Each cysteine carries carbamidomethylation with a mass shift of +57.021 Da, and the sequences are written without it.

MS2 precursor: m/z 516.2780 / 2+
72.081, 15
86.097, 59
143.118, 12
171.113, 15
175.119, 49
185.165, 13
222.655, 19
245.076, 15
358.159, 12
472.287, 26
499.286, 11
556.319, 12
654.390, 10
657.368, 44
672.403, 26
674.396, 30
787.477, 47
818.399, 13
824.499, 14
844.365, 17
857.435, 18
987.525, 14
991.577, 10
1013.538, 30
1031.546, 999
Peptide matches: {"[Formyl]-SEITELRR": "30%", "S[Formyl]EITELRR": "5%", "something else": "65%"}
Neutral mass: 1030.541 Da
Labelled peaks (first sequence):
72.081, 15 "unknown"
86.097, 59 "L/I immonium"
143.118, 12 "unknown"
171.113, 15 "unknown"
175.119, 49 "y1"
185.165, 13 "unknown"
222.655, 19 "unknown"
245.076, 15 "b2"
358.159, 12 "b3"
472.287, 26 "unknown"
499.286, 11 "unknown"
556.319, 12 "y4-NH3"
654.390, 10 "unknown"
657.368, 44 "y5-NH3"
672.403, 26 "unknown"
674.396, 30 "y5"
787.477, 47 "y6"
818.399, 13 "unknown"
824.499, 14 "unknown"
844.365, 17 "unknown"
857.435, 18 "b7"
987.525, 14 "unknown"
991.577, 10 "unknown"
1013.538, 30 "unknown"
1031.546, 999 "p"

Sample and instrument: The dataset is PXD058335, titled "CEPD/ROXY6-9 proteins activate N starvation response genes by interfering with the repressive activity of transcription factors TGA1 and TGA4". The sample is from Arabidopsis thaliana. Experimental condition: strain: Col-0; material: root; treatment: biotin 150 µM, 1 h; extract: streptavidin pull-down of biotinylated proteins. Protease for the digest: trypsin. Instrument = Q Exactive HF. Processing: isotope clusters collapsed and converted to charge 1; other peaks left as measured.